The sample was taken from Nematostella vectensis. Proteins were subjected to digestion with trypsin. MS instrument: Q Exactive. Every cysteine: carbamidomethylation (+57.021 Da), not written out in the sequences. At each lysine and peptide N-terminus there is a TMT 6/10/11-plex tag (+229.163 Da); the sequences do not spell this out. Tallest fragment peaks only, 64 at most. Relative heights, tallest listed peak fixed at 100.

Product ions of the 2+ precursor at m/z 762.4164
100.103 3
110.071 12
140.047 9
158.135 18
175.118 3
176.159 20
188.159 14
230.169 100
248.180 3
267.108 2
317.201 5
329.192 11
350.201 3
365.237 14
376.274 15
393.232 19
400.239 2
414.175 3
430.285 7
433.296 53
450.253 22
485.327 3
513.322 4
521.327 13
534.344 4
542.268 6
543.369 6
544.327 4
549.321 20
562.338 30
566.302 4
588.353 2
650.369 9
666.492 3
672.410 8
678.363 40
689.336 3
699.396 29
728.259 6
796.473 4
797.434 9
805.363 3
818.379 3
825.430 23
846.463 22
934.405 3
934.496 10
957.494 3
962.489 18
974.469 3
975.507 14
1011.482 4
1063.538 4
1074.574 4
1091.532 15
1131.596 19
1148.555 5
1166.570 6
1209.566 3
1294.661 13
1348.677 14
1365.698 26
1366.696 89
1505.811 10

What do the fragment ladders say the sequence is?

Precursor m/z 762.4164 at 2+ works out to 1522.818 Da neutral mass.

For the y series, read from the C-terminus and start from water plus a proton (19.018):
y1 376.274: +357.256 = K(+229.16)
y2 433.296: +57.022 = G
y3 562.338: +129.042 = E
y4 699.396: +137.058 = H
y5 846.463: +147.067 = F
y6 975.507: +129.044 = E
y7 1074.574: +99.067 = V
y8 1131.596: +57.022 = G
Delta (MH+ - last y): 392.23 = Y with the terminal +229.16

b series (read from the N-terminus; start 1.007, a proton):
b1 393.232: +392.225 = Y with the terminal +229.16
b2 450.253: +57.021 = G
b3 549.321: +99.068 = V
b4 678.363: +129.042 = E
b5 825.430: +147.067 = F
b6 962.489: +137.059 = H
b7 1091.532: +129.043 = E
b8 1148.555: +57.023 = G
Spacing between the final b ion and MH+ minus water: 357.26 = K(+229.16)

Sequence matched: YGVEFHEGK (theoretical mass 1522.819 Da).

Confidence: 99%
Explained peaks: 230.17 -> tag ion, 433.30 -> y2, 678.36 -> b4, 562.34 -> y3, 699.40 -> y4, 825.43 -> b5, 846.46 -> y5, 450.25 -> b2, 549.32 -> b3, 393.23 -> b1, 1131.60 -> y8, 962.49 -> b6, 376.27 -> y1, 1091.53 -> b7, 975.51 -> y6, 365.24 -> a1, 521.33 -> a3, 110.07 -> imm. H, 934.50 -> a6, 797.43 -> a5, 650.37 -> a4, 1148.56 -> b8, 1063.54 -> a7, 1074.57 -> y7, 544.33 -> y3-18, 566.30 -> y8^2, 350.20 -> y4^2, 414.18 -> internal EFH, 957.49 -> y6-18, 267.11 -> internal HE